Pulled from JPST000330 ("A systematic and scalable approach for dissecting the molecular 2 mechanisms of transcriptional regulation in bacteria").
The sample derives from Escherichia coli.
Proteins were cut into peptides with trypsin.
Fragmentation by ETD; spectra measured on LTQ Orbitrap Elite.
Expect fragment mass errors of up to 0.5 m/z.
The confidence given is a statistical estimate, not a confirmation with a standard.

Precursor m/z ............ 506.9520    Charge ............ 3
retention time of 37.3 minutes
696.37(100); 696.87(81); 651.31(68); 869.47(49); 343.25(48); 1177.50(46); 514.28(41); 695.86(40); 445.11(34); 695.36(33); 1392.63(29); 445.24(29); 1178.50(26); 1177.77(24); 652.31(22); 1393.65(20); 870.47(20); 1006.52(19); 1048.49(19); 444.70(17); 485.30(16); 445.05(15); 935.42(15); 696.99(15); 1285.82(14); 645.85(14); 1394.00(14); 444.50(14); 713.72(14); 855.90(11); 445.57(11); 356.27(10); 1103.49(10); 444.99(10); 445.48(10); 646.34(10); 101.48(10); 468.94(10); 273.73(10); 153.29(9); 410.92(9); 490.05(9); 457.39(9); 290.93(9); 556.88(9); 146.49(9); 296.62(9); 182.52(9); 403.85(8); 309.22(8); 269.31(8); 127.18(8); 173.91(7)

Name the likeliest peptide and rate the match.
[Gln->pyro-Glu]-QTQRHNGIIELVK
Estimated probability: 99%

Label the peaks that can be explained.
696.37	z12^2
651.31	c5
869.47	z8
343.25	z3
1177.50	c10
514.28	c4
695.86	c12^2
1006.52	z9
1048.49	c9
935.42	c8
645.85	z11^2 or c11^2